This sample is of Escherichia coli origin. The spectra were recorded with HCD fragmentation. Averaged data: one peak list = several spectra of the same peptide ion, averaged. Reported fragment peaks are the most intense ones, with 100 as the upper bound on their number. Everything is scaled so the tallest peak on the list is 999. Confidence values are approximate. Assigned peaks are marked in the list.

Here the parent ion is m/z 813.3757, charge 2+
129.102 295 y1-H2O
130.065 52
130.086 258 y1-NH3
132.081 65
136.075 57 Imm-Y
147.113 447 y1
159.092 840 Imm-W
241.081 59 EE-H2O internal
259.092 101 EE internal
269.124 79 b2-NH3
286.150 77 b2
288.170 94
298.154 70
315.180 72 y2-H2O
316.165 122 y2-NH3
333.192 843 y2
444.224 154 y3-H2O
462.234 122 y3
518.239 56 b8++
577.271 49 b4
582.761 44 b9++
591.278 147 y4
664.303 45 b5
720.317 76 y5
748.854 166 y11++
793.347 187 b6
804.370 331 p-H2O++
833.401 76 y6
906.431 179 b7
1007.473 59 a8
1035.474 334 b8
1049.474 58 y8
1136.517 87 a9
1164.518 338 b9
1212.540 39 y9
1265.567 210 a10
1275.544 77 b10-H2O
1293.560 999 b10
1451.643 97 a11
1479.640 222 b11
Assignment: ERQYSELEEEWK [very strong]
Mods: none
Chemical formula: C71H104N18O26
Calculated monoisotopic mass: 1624.7369 Da
Share of listed intensity explained: 96%
Bond coverage: 11 of 11
Taxon: Escherichia coli